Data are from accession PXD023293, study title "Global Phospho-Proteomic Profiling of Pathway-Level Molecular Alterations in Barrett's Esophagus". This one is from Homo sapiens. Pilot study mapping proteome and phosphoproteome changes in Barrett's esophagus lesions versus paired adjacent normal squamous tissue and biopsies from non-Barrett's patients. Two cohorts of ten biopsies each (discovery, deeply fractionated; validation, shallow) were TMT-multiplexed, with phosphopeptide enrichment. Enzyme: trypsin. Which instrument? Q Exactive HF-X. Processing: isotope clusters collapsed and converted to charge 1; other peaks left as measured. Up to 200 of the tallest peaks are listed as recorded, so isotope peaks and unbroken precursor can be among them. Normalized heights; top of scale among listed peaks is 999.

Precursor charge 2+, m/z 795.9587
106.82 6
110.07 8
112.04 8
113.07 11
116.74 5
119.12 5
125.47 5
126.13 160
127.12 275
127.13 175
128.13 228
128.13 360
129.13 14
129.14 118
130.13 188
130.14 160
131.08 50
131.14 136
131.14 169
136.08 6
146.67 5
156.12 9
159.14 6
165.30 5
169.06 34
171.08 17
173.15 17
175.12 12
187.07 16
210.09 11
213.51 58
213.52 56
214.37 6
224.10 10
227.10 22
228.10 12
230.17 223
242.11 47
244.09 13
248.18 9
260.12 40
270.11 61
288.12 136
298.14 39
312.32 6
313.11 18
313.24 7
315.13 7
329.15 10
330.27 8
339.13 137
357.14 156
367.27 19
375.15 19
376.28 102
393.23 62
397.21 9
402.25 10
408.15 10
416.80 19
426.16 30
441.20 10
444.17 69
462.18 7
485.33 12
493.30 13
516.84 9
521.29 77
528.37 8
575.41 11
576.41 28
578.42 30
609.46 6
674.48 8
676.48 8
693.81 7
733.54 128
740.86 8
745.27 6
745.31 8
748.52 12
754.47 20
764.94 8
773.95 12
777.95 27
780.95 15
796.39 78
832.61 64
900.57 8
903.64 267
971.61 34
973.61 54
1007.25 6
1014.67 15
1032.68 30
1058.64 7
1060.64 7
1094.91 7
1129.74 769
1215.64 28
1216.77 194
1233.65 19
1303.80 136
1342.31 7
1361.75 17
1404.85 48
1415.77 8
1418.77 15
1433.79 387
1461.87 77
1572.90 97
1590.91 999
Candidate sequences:
1. (+42.01)-SGTSSPEAVK(+229.16)K(+229.16) (99%)
Modifications: acetylation on the N-terminus, a TMT 6/10/11-plex tag on K10 and a TMT 6/10/11-plex tag on K11; Elemental formula: C63[13C]8H121N15[15N]2O23; Theoretical neutral mass: 1589.9030 Da; Matched intensity: 76%; Bonds covered: 10 of 10; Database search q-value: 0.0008; Source protein: Protein MON2 homolog (MON2, Q7Z3U7)
Fragment annotation:
| m/z | ion |
|---|---|
| 1590.91 | p+ |
| 1129.74 | y6+ |
| 128.13 | reporter |
| 127.12 | reporter |
| 903.64 | y4+ |
| 128.13 | reporter |
| 230.17 | cleaved tag |
| 1216.77 | y7+ |
| 130.13 | reporter |
| 127.13 | reporter |
| 131.14 | reporter |
| 126.13 | reporter |
| 130.14 | reporter |
| 357.14 | b4-H2O+ |
| 1303.80 | y8+ |
| 131.14 | reporter |
| 288.12 | b3+ |
| 733.54 | y2+ |
| 129.14 | reporter |
| 376.28 | y1+ |
| 1461.87 | y10+ |
| 444.17 | b5-H2O+ |
| 832.61 | y3+ |
| 270.11 | b3-H2O+ |
| 1404.85 | y9+ |
| 260.12 | a3+ |
| 298.14 | int. PEA |
| 169.06 | b2-H2O+ |
| 1032.68 | y5+ |
| 1215.64 | b10+ |
| 227.10 | int. PE |
| 754.47 | int. PEAVK(+229.16) |
| 375.15 | b4+ |
| 187.07 | b2+ |
| 1014.67 | y5-H2O+ |
| 129.13 | reporter |
| 397.21 | int. PEAV |
| 516.84 | y5++ |
| 528.37 | int. AVK(+229.16) |
| 462.18 | b5+ |